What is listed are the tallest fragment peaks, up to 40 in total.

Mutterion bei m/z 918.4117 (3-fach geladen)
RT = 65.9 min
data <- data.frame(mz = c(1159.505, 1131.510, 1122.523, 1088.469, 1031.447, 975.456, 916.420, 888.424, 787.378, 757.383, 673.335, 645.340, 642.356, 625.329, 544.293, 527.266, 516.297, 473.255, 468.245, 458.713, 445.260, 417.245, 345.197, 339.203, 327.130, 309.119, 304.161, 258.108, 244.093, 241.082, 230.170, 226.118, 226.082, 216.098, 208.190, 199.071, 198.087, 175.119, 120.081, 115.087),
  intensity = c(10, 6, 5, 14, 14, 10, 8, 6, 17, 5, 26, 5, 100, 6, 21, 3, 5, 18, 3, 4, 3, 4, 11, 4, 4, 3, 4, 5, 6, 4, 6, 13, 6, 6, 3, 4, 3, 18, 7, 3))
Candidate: (tmt)-DQAENEDGAQENTFSMDPQLER, 99%
Explained intensity: 94%
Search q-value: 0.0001
Protein match: Dynamin-2 (DNM2, P50570)
Residues: 630-651
Species: Homo sapiens
Precursor neutral mass: 2752.213 Da
Order taken from the database: Q10-T13, P18-Q19
What each peak is: 642.356 is y5, 673.335 is b4, 544.293 is b3, 175.119 is y1, 473.255 is b2, 787.378 is b5, 1088.469 is b8, 1031.447 is b7, 226.118 is int(PQ), 345.197 is b1, 975.456 is y8, 1159.505 is b9, 916.420 is b6, 120.081 is imm(F), 625.329 is y5-NH3, 244.093 is int(EN), 226.082 is int(EN-H2O), 230.170 is intact tag, 1131.510 is a9, 888.424 is y7, 216.098 is int(NT), 1122.523 is y9, 645.340 is a4, 757.383 is y6, 258.108 is int(QE), 516.297 is a3, 339.203 is int(PQL), 304.161 is y2, 417.245 is y3, 198.087 is int(NT-H2O), 468.245 is int(PQLE), 527.266 is b3-NH3, 445.260 is a2

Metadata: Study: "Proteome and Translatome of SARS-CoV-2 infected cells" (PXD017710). Taxon: Homo sapiens. Recorded for this sample: run type: fraction series; material: cells; fraction: 1. The peptides result from digestion with trypsin. Instrument and fragmentation method: Q Exactive HF, HCD.